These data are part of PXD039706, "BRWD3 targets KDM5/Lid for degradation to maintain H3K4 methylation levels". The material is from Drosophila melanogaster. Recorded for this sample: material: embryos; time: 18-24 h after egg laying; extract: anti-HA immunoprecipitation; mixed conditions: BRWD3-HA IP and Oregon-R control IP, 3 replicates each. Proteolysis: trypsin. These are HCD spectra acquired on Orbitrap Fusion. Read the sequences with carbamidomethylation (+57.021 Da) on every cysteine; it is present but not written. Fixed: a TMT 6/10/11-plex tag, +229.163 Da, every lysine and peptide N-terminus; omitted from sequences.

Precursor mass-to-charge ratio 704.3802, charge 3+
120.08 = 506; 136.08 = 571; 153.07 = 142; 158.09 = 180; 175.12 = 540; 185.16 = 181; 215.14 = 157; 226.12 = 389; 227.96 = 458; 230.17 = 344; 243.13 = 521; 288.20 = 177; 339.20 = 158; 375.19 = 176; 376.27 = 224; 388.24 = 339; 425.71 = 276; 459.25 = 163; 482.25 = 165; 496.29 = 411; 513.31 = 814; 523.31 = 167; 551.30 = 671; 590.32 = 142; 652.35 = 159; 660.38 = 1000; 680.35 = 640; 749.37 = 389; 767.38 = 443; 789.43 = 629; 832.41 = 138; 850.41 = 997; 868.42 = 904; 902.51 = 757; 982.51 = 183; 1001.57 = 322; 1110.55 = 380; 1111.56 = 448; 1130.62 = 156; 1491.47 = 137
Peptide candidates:
#1 SAYESTLEVLEFPQIR: 0.99
PTMs: only the fixed ones
Molecular formula: C93[13C]4H152N21[15N]O30
Precursor mass error: +1.8 ppm
Matched intensity: 85%
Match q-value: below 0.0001
Stretches of unproven order: S1-A2, P13-Q14
Fragment ions:
120.08 = 506 (Imm-F); 136.08 = 571 (Imm-Y); 153.07 = 142 (none); 158.09 = 180 (y1-NH3+); 175.12 = 540 (y1+); 185.16 = 181 (none); 215.14 = 157 (TL internal); 226.12 = 389 (PQ internal); 227.96 = 458 (none); 230.17 = 344 (intact tag); 243.13 = 521 (LE internal); 288.20 = 177 (y2+); 339.20 = 158 (PQI internal); 375.19 = 176 (none); 376.27 = 224 (none); 388.24 = 339 (b2+); 425.71 = 276 (none); 459.25 = 163 (none); 482.25 = 165 (none); 496.29 = 411 (y4-NH3+); 513.31 = 814 (y4+); 523.31 = 167 (a3+); 551.30 = 671 (b3+); 590.32 = 142 (none); 652.35 = 159 (a4+); 660.38 = 1000 (y5+); 680.35 = 640 (b4+); 749.37 = 389 (b5-H2O+); 767.38 = 443 (b5+); 789.43 = 629 (y6+); 832.41 = 138 (none); 850.41 = 997 (b6-H2O+); 868.42 = 904 (b6+); 902.51 = 757 (y7+); 982.51 = 183 (none); 1001.57 = 322 (y8+); 1110.55 = 380 (b8+); 1111.56 = 448 (b8+ isotope); 1130.62 = 156 (y9+); 1491.47 = 137 (none)